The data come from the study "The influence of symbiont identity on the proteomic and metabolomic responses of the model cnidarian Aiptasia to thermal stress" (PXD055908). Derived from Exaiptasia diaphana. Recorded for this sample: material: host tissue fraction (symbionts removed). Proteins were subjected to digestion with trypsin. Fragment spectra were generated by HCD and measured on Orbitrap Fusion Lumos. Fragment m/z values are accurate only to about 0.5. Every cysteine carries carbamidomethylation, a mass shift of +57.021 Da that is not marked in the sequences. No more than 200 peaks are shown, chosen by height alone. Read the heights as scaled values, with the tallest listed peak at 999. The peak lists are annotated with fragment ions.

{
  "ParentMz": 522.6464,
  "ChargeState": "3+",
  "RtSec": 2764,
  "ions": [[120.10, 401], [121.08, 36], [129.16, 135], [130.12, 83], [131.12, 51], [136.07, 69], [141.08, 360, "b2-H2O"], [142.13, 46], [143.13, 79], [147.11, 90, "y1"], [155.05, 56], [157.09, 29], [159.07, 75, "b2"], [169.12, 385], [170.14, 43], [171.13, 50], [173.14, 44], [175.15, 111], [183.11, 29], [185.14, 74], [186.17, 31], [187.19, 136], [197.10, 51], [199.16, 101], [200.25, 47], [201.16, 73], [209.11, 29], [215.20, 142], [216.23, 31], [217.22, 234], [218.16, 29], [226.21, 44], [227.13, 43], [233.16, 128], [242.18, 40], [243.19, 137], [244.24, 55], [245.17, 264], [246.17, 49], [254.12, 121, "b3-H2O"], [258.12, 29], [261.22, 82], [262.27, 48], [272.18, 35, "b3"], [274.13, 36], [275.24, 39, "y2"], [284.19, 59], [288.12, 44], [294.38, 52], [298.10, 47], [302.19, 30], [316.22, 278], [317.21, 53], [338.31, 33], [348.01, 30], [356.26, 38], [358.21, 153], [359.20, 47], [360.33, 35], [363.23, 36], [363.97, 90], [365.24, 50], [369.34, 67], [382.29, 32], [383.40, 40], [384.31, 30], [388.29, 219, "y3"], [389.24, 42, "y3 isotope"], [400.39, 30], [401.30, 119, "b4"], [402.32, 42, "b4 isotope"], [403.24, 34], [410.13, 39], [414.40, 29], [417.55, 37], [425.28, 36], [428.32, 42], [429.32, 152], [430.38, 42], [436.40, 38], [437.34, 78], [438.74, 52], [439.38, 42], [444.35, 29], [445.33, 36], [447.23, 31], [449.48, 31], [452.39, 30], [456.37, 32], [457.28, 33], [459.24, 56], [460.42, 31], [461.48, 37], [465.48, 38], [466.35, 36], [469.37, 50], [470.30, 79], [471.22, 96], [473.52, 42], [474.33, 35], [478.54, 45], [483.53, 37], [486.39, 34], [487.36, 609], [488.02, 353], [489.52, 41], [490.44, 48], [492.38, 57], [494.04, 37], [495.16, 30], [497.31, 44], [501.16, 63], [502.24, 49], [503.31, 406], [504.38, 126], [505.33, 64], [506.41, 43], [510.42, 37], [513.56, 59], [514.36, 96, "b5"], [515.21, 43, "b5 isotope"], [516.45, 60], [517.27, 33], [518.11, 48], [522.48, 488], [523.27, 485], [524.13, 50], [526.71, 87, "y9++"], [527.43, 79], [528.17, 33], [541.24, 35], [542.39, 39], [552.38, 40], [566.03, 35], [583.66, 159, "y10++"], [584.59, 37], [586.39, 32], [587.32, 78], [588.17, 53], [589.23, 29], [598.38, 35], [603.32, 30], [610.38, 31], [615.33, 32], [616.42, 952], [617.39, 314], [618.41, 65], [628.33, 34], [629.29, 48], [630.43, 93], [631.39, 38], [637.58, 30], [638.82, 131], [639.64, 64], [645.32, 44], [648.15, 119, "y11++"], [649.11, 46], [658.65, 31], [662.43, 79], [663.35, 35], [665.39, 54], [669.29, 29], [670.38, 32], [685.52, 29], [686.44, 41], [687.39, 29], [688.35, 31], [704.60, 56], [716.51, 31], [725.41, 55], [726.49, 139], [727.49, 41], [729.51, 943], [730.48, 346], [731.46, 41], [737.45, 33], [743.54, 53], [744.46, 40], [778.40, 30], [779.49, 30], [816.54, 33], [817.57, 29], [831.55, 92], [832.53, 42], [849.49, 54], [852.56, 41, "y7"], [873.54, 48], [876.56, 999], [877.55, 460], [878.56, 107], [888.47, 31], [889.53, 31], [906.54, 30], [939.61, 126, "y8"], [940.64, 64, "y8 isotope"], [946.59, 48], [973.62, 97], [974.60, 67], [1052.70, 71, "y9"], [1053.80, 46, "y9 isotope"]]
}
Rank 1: GTIEILSDVHLIKK, fairly high, 90%
Mods: none; Calculated mass: 1564.9188 Da; Explained intensity: 11%; Cleavages seen: 9 of 13; Protein match: 60S acidic ribosomal protein P0 (A0A913WWW9); Organism: Exaiptasia diaphana; Observed mass: 1564.917 Da